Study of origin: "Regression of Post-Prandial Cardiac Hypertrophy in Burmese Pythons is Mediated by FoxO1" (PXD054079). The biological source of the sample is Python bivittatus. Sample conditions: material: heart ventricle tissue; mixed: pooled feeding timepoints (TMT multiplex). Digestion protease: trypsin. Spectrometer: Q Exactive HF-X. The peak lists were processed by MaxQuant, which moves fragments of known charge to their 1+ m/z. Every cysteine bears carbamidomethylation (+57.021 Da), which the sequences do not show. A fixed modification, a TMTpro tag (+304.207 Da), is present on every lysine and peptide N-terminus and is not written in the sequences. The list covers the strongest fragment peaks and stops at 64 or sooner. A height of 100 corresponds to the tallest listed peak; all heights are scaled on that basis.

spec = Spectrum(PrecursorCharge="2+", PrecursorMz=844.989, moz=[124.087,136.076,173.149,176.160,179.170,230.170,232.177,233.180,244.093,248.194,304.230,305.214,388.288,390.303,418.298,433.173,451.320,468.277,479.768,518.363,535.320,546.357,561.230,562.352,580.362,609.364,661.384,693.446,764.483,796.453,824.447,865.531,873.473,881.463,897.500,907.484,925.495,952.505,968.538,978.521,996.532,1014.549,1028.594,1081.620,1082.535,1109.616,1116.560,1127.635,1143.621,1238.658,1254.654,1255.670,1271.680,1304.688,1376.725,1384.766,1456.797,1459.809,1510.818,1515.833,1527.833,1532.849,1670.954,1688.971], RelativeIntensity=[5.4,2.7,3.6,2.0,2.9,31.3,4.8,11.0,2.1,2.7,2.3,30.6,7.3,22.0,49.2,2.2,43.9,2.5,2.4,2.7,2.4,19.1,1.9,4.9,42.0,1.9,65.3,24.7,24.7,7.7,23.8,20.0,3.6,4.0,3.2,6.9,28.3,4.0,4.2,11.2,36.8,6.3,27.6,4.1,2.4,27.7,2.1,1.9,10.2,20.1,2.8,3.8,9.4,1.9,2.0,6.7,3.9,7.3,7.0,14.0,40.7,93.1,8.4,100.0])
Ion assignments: 451.320 -> y1, 580.362 -> y2, 693.446 -> y3, 764.483 -> y4, 865.531 -> y5, 1028.594 -> y6, 1143.621 -> y7, 1271.680 -> y8, 418.298 -> b1, 546.357 -> b2, 661.384 -> b3, 824.447 -> b4, 925.495 -> b5, 996.532 -> b6, 1109.616 -> b7, 1238.658 -> b8, 562.352 -> y2-H2O, 1254.654 -> y8-NH3, 907.484 -> b5-H2O, 978.521 -> b6-H2O, 390.303 -> a1, 518.363 -> a2, 796.453 -> a4, 897.500 -> a5, 968.538 -> a6, 1081.620 -> a7, 1688.971 -> prec, 244.093 -> int(QD), 136.076 -> Imm-Y, 305.214 -> intact tag
Ranking:
* LQDYTAIEK 99%
Elemental formula: C64[13C]14H127N13[15N]4O23
Explained intensity: 69%
Bond coverage: 8 of 8
Protein: Titin (TTN, A0A9F5I8Y1)
Position in protein: 10961-10969
Precursor neutral mass: 1687.963 Da
Order not shown by the fragments: none